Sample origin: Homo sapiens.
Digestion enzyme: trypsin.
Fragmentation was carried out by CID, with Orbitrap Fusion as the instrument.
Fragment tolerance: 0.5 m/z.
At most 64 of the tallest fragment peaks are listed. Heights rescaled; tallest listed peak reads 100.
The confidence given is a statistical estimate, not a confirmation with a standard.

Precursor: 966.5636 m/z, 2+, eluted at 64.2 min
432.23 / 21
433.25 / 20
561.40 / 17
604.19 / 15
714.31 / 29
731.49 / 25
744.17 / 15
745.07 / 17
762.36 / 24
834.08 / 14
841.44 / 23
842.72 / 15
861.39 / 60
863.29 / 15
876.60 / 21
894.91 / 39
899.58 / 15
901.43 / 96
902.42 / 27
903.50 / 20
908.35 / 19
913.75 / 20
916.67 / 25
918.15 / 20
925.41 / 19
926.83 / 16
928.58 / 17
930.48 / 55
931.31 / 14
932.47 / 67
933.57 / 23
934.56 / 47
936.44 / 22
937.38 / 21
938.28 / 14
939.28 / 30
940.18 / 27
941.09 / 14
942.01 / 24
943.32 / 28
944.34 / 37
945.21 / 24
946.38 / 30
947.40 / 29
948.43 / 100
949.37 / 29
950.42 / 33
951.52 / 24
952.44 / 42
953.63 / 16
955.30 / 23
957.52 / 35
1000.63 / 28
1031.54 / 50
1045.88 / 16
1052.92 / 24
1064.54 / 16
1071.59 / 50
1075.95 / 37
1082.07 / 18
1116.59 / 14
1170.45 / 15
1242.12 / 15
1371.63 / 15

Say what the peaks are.
y2+ 433.25; y3+ 561.40; b4+ 604.19; y4+ 731.49; y13++ 744.17; b6+ 762.36; b7+ 861.39; y6+ 901.43; y6+ M+1 902.42; b8+ 932.47; b8+ M+1 933.57; prec-H2O++ 957.52; y7+ 1000.63; b9+ 1031.54; y8+ 1071.59; b12+ 1371.63

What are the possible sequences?
(tmt)-DTSASAVAVGLK(ac)QGK(tmt) (firm, 99%)

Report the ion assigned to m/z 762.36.
You are looking at b6+ at m/z 762.36, which corresponds to the first 6 residues (DTSASA), charge 1+.

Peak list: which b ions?
b4, b6, b7, b8, b9 and b12.